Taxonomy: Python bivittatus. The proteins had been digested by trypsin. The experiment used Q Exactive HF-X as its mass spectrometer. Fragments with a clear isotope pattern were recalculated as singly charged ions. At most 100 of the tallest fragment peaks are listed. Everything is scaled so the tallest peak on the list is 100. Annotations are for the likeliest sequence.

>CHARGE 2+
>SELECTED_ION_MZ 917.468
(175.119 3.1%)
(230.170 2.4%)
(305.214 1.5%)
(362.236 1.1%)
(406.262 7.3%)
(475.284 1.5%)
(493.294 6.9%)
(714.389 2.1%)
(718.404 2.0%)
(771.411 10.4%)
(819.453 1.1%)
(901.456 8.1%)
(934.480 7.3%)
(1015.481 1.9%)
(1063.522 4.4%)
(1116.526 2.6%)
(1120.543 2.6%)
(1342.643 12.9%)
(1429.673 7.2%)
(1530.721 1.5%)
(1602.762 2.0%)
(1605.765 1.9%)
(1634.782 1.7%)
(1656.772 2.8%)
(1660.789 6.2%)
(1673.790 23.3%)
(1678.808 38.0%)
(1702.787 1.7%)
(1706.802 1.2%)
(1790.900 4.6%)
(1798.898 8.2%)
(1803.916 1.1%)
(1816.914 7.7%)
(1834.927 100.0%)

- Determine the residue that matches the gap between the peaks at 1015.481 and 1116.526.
  A residue mass of 101.048, that of threonine (T), matches the observed gap of 101.045.

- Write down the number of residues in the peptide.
  It contains 15 residues.

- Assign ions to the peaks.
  {"y1+": 175.119, "whole tag": 305.214, "b1+": 406.262, "b2-H2O+": 475.284, "b2+": 493.294, "y7+": 714.389, "b4+": 718.404, "y8+": 771.411, "b5+": 819.453, "b6+": 934.480, "y10+": 1015.481, "b7+": 1063.522, "y11+": 1116.526, "b8+": 1120.543}

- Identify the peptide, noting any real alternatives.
  (+304.21)-TSPQTDEGPGGTVQR (99%)

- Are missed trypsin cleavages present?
  It has none.

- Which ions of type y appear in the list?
  y1, y7, y8, y10 and y11.

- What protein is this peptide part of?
  Endothelin-converting enzyme 2 isoform X1 (ECE2, A0A9F2RB22), residues 3 to 17.